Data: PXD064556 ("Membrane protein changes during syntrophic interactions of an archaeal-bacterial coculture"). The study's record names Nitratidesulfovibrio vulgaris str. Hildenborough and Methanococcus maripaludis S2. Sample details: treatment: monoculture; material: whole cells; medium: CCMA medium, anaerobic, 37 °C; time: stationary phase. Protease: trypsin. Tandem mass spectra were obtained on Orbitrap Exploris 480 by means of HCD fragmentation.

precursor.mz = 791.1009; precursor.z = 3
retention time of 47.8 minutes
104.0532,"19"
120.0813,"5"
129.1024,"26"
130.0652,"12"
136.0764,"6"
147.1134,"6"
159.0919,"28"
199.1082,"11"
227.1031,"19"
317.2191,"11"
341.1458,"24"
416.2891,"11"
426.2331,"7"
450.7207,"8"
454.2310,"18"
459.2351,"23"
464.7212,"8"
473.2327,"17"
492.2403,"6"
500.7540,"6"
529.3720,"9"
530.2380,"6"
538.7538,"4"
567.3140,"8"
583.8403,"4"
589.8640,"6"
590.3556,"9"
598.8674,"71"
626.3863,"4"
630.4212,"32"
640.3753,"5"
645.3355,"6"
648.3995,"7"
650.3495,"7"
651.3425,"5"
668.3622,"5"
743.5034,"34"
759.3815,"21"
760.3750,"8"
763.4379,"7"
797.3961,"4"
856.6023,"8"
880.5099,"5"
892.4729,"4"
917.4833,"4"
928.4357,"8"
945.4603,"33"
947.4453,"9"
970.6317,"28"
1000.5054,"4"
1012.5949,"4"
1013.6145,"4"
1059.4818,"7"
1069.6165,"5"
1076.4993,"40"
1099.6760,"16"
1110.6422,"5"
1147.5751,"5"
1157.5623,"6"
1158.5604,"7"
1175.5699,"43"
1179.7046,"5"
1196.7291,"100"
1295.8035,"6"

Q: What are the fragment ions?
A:
y1+ +K 147.1134
y3+ +GL 317.2191
y4+ +V 416.2891
y5+ +I 529.3720
y6+ +T 630.4212
y7+ +I 743.5034
y9+ +NL 970.6317
y10+ +E 1099.6760
y11+ +P 1196.7291
y11++ 598.8674
y12+ +V 1295.8035
y12++ 648.3995
b5+ 645.3355
b6+ +N 759.3815
b7+ +W 945.4603
b7++ 473.2327
b8+ +M 1076.4993
b8++ 538.7538
b9+ +V 1175.5699
y1-H2O+ 129.1024
y11-NH3+ 1179.7046
y11-H2O++ 589.8640
y11-NH3++ 590.3556
b7-NH3+ 928.4357
b7-NH3++ 464.7212
b8-NH3+ 1059.4818
b8-NH3++ 530.2380
b9-H2O+ 1157.5623
a9+ 1147.5751
int. PE-CO 199.1082
int. PE 227.1031
int. PEN 341.1458
int. PENL 454.2310
int. PENLI 567.3140
int. PENLIT 668.3622
immonium M 104.0532
immonium W 159.0919
b9-H2O+ 13C 1158.5604

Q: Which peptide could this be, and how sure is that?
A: KTWTQNWMVPENLITIVGLK (high, 99%)